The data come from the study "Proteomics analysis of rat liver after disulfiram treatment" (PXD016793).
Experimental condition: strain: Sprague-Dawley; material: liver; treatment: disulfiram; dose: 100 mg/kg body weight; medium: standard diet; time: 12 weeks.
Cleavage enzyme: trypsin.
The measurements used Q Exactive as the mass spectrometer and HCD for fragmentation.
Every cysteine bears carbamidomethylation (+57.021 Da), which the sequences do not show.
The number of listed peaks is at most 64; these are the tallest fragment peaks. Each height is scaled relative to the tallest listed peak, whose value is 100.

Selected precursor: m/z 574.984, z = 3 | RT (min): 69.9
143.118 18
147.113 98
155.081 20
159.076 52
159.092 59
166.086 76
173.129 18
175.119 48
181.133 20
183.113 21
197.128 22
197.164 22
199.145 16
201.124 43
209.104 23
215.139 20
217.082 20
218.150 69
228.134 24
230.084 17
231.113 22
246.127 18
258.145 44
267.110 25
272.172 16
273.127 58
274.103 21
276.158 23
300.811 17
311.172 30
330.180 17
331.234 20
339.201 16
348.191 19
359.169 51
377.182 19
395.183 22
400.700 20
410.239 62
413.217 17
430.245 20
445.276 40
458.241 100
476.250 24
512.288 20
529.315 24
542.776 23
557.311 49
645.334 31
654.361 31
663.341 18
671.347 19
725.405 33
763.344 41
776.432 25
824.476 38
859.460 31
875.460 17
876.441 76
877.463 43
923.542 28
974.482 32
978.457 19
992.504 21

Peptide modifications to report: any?
No.

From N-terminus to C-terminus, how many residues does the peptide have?
14 amino acid residues.

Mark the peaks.
147.113 (y1) | 218.150 (y2) | 331.234 (y3) | 725.405 (y6) | 824.476 (y7) | 923.542 (y8) | 671.347 (b5) | 400.700 (b6 2+) | 201.124 (y2-NH3) | 395.183 (int(AHW)) | 159.092 (immonium W)

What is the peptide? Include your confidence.
KLYEHEVVAHWIAK
Assignment confidence: secure, 99%

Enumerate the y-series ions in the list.
y1, y2, y3, y6, y7 and y8.

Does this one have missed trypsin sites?
n = 1; after K1.